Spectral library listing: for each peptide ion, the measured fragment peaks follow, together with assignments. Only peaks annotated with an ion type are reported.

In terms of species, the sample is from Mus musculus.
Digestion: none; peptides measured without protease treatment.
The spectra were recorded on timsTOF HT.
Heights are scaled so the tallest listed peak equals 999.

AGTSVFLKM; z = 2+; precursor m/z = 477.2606
* add_peak(278.151, 667) "y2+"
* add_peak(334.174, 320) "internal-SVF"
* add_peak(391.237, 446) "y3+"
* add_peak(398.201, 146) "b5-H2O+"
* add_peak(404.227, 226) "y7-H2O++"
* add_peak(432.736, 551) "y8-H2O++"
* add_peak(468.251, 145) "parent-H2O++"
* add_peak(538.307, 999) "y4+"
* add_peak(545.267, 180) "b6-H2O+"
* add_peak(637.372, 630) "y5+"
* add_peak(658.357, 471) "b7-H2O+"
* add_peak(724.402, 428) "y6+"
* add_peak(882.473, 155) "y8+"
* add_peak(883.479, 156) "y8+ 13C"
Confidence: 99%

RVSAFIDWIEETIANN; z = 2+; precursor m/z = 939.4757
* add_peak(247.102, 317) "y2+"
* add_peak(301.113, 250) "y3-NH3+"
* add_peak(318.139, 458) "y3+"
* add_peak(342.129, 198) "internal-EET-H2O"
* add_peak(360.141, 253) "internal-EET"
* add_peak(414.199, 162) "y4-NH3+"
* add_peak(414.248, 222) "b4+"
* add_peak(431.227, 495) "y4+"
* add_peak(473.221, 180) "internal-IEET"
* add_peak(488.258, 149) "b8++"
* add_peak(532.274, 299) "y5+"
* add_peak(544.801, 216) "b9++"
* add_peak(561.312, 261) "b5+"
* add_peak(609.322, 622) "b10++"
* add_peak(661.318, 327) "y6+"
* add_peak(673.837, 442) "b11++"
* add_peak(674.401, 909) "b6+"
* add_peak(715.363, 999) "b12-H2O++"
* add_peak(724.363, 501) "b12++"
* add_peak(724.868, 661) "b12++ 13C"
* add_peak(771.902, 822) "b13-H2O++"
* add_peak(772.403, 942) "b7-NH3+"
* add_peak(773.333, 157) "y7-NH3+"
* add_peak(780.905, 171) "b13++"
* add_peak(789.425, 543) "b7+"
* add_peak(790.360, 362) "y7+"
* add_peak(816.423, 128) "b14++"
* add_peak(903.438, 180) "y8+"
* add_peak(930.963, 506) "parent-NH3++"
* add_peak(975.507, 271) "b8+"
* add_peak(1088.586, 763) "b9+"
* add_peak(1346.667, 155) "b11+"
Confidence: 99%

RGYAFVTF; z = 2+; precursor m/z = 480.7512
* add_peak(267.131, 208) "y2+"
* add_peak(348.194, 33) "y3-H2O+"
* add_peak(398.211, 53) "b7++"
* add_peak(448.231, 207) "b4+"
* add_peak(471.748, 134) "parent-H2O++"
* add_peak(567.304, 354) "a5+"
* add_peak(595.299, 892) "b5+"
* add_peak(666.372, 960) "a6+"
* add_peak(694.368, 999) "b6+"
* add_peak(767.421, 137) "a7+"
* add_peak(777.403, 123) "b7-H2O+"
* add_peak(795.414, 428) "b7+"
Confidence: 95%